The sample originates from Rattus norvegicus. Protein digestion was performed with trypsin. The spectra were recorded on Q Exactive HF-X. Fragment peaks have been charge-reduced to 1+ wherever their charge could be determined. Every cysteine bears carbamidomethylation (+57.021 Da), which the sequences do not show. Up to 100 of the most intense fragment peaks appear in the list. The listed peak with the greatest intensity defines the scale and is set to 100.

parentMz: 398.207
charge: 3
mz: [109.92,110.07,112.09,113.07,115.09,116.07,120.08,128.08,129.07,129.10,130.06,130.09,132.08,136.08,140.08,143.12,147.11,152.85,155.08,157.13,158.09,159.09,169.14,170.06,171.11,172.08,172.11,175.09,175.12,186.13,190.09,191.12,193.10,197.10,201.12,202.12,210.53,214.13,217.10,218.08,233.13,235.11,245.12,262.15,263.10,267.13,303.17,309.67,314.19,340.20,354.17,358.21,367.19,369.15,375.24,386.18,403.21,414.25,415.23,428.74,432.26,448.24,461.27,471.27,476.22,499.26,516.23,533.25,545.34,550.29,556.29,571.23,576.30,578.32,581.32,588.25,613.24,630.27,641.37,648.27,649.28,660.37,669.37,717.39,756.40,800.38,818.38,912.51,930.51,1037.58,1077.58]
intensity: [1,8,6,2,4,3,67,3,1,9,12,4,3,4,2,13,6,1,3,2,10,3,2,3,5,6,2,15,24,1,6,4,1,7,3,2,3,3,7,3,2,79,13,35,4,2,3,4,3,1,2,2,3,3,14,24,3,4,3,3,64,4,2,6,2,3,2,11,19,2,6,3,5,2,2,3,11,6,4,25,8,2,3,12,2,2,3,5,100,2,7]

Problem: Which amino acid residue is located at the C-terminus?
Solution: Arginine, written R.

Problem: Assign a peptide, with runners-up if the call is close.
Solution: DFGRGDIGLSR
Posterior probability: 99%

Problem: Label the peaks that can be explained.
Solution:
930.51  y9
235.11  a2
120.08  imm F
432.26  y4
262.15  y2
648.27  b6
386.18  internal-GRGD
175.12  y1
545.34  y5
375.24  y3
143.12  internal-IG-CO
245.12  y2-NH3
717.39  y7
533.25  b5
158.09  y1-NH3
1077.58  y10
112.09  imm R-NH3
630.27  b6-H2O
912.51  y9-H2O
171.11  internal-IG
414.25  y4-H2O
263.10  b2
214.13  internal-GR
818.38  b8
201.12  internal-LS
415.23  y4-NH3
358.21  y3-NH3
800.38  b8-H2O
267.13  b5^2+
660.37  y6
476.22  b4

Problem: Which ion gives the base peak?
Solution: The ion y9 gives the peak at m/z 930.51; it corresponds to the last 9 residues (GRGDIGLSR), charge 1+.

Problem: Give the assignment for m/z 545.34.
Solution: That's y5 at m/z 545.34, in other words the last 5 residues (IGLSR), charge 1+.